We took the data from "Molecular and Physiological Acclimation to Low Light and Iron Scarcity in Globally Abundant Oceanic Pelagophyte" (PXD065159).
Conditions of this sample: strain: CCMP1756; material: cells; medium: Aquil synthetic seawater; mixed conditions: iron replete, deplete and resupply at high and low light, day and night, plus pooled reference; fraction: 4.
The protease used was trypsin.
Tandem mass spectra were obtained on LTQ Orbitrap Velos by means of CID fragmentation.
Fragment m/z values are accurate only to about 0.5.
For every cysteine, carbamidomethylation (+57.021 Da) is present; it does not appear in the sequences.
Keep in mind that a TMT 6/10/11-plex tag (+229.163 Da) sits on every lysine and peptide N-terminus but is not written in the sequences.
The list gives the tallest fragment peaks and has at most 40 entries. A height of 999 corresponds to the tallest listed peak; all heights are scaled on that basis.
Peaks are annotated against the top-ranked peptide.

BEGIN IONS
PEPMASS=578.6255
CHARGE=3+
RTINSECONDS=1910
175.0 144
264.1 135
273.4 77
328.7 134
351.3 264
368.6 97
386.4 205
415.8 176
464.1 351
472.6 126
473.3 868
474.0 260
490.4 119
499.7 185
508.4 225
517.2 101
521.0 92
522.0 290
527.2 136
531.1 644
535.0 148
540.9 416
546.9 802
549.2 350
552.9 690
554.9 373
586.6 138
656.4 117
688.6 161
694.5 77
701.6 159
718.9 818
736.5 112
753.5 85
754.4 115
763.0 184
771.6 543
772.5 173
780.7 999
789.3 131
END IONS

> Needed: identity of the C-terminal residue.
Arginine (R)

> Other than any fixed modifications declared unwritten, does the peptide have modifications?
No.

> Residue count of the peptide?
Peptide length = 12 residues.

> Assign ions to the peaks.
ion	m/z
y1	175.0
y6(3+)	264.1
b4(2+)	351.3
y6-H2O(2+)	386.4
b5(2+)	415.8
b6(2+)	473.3
y8-H2O(2+)	508.4
y8(2+)	517.2
b11(3+)	521.0
b7-H2O(2+)	522.0
b7(2+)	531.1
b3 or b8-H2O(2+)	586.6
y5-H2O	656.4
b4	701.6
b11-H2O(2+)	771.6
b11(2+)	780.7

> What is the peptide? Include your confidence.
SLRDEDDEVRDR
Posterior probability: 0.99

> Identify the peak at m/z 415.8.
Ion: b5(2+). m/z: 415.8. Corresponds to the first 5 residues (SLRDE), charge 2+.

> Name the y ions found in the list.
y1, y6 and y8.